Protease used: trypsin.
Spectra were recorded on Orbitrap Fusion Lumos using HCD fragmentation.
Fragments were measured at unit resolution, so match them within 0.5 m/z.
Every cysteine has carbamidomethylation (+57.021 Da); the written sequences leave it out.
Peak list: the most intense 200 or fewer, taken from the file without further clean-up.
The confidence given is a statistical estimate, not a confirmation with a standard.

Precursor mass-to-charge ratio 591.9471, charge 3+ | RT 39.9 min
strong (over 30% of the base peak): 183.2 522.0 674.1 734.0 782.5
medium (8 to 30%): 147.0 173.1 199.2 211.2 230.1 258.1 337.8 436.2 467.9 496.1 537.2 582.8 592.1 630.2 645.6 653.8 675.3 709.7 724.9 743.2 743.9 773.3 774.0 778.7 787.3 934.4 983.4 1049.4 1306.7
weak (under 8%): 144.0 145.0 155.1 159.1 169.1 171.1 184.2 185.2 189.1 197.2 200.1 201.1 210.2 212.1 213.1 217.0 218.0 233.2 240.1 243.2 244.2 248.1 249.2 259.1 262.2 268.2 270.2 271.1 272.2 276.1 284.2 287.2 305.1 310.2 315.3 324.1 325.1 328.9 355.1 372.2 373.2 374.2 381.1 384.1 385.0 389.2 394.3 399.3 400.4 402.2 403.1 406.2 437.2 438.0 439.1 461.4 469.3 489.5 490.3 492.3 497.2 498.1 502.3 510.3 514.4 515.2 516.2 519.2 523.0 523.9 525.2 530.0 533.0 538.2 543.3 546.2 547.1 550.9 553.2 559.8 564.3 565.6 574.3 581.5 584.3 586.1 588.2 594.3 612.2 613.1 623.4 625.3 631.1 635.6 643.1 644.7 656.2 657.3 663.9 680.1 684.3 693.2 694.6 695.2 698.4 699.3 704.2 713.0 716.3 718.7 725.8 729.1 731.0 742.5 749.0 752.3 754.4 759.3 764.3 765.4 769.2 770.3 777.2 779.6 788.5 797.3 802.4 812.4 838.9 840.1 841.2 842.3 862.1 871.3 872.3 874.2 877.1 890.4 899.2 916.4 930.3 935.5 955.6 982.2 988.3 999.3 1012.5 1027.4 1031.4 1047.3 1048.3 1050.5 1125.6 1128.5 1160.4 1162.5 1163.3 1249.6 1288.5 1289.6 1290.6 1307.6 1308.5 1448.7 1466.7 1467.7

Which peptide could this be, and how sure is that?
PLPCGSLDFIHTCEK
Certainty: almost certain

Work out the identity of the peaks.
- y13++, 782.5
- a2+, 183.2
- y13+++, 522.0
- y12++, 734.0
- y5+, 674.1
- y2-H2O+, 258.1
- y11+, 1306.7
- y4+, 537.2
- b2+, 211.2
- y11++, 653.8
- y5++, 337.8
- y8+, 1049.4
- y3+, 436.2
- y6+, 787.3
- y7+, 934.4
- y13-H2O++, 773.3
- y7++, 467.9
- y5+ 13C, 675.3
- y12-H2O++, 724.9
- y1+, 147.0
- y11+ 13C, 1307.6
- y8+ 13C, 1050.5
- y4+ 13C, 538.2
- y12+, 1466.7
- y12+ 13C, 1467.7
- y7+ 13C, 935.5
- y10+, 1249.6
- y9+, 1162.5
- y6+ 13C, 788.5
- b6+, 612.2
- y2+, 276.1
- y9+ 13C, 1163.3
- b6+ 13C, 613.1
- y3+ 13C, 437.2

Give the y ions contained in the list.
y1, y2, y3, y4, y5, y6, y7, y8, y9, y10, y11, y12 and y13.

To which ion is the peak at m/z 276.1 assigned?
The ion observed at m/z 276.1 is y2+. It represents the last 2 residues (EK), charge 1+.